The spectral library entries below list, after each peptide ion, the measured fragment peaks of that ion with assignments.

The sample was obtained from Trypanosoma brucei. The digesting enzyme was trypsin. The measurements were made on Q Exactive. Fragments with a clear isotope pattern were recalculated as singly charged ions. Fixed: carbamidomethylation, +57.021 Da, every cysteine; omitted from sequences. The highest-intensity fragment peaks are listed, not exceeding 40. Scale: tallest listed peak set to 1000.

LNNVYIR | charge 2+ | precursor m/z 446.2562
102.056[50]
110.072[47]
120.081[75]
129.103[516]
136.076[106] [immonium Y]
141.102[42]
147.113[68]
149.045[61]
157.098[62]
158.092[40] [y1-NH3]
167.056[129]
169.134[176]
173.129[48]
175.119[229] [y1]
183.113[86]
211.108[67] [b2-NH3]
217.138[90]
225.043[49]
228.135[111] [b2]
242.187[98]
271.175[41] [y2-NH3]
288.203[81] [y2]
333.192[48]
341.018[68]
342.995[50]
359.027[1000]
379.199[57]
451.267[234] [y3]
452.218[51]
550.336[105] [y4]
603.330[47]
604.328[143]
645.356[139]
664.379[350] [y5]
744.367[69]
761.392[93] [y6-NH3]
776.400[42]
778.421[276] [y6]
789.386[40]
790.393[86]
Est. probability: 0.99